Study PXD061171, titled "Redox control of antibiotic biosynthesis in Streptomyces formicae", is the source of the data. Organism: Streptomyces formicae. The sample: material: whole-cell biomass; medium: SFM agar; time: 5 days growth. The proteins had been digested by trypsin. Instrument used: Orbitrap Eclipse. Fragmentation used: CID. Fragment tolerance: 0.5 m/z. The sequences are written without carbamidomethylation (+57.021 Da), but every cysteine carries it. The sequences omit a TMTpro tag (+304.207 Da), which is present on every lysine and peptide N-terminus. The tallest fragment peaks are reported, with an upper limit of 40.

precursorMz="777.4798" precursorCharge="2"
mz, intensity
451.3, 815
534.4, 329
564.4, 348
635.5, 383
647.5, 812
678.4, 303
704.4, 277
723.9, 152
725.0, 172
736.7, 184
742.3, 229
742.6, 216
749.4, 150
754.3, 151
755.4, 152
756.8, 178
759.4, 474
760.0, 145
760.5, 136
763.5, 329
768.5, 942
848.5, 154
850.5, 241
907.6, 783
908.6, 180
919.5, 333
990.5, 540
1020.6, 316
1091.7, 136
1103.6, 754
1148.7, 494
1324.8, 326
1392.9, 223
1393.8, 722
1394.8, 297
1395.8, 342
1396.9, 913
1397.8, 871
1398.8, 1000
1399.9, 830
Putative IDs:
1. TGALGSGAALK (very high, 99%)
Modified residues: only the fixed ones; Chemical formula: C56[13C]14H122N14[15N]4O20; Theoretical neutral mass: 1552.9434 Da; Matched intensity: 50%; Bond coverage: 10 of 10; Protein match: 2-hydroxy-3-oxopropionate reductase (KY5_2475c, A0A291Q7M2); Organism: Streptomyces formicae; Precursor neutral mass: 1552.945 Da; Residues the ladder does not order: none
Fragment annotation:
y1: 451.3
b3: 534.4
y2: 564.4
y3: 635.5
b4: 647.5
b5: 704.4
y5: 763.5
precursor-H2O^2+: 768.5
b7: 848.5
y6: 850.5
y7: 907.6
y7 13C: 908.6
b8: 919.5
b9: 990.5
y8: 1020.6
y9: 1091.7
b10: 1103.6
y10: 1148.7